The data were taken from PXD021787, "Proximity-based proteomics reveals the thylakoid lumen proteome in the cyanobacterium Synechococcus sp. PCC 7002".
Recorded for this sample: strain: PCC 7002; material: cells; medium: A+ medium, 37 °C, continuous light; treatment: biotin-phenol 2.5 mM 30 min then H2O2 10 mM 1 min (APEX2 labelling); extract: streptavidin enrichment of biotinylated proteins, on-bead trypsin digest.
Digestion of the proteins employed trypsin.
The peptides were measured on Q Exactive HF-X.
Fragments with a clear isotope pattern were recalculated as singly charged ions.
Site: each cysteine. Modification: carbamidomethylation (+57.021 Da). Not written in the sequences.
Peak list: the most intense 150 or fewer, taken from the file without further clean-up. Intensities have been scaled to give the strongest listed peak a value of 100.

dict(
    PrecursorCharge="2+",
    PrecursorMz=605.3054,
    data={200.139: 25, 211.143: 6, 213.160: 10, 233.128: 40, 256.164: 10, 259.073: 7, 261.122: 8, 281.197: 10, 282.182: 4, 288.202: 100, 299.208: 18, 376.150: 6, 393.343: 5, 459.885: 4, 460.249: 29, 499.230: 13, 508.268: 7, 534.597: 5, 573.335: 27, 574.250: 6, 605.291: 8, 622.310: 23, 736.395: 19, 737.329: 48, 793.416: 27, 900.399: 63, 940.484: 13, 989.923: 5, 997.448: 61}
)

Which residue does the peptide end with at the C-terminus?
Arginine, i.e. R.

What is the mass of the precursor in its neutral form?
Evaluating 2 × (m/z − 1.00728) gives 1208.596 Da.

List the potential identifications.
LVPYDNWFR
How sure: almost certain

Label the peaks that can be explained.
508.268 (y3), 622.310 (y4), 900.399 (y6), 997.448 (y7), 499.230 (y7²⁺), 213.160 (b2), 376.150 (internal-PYD)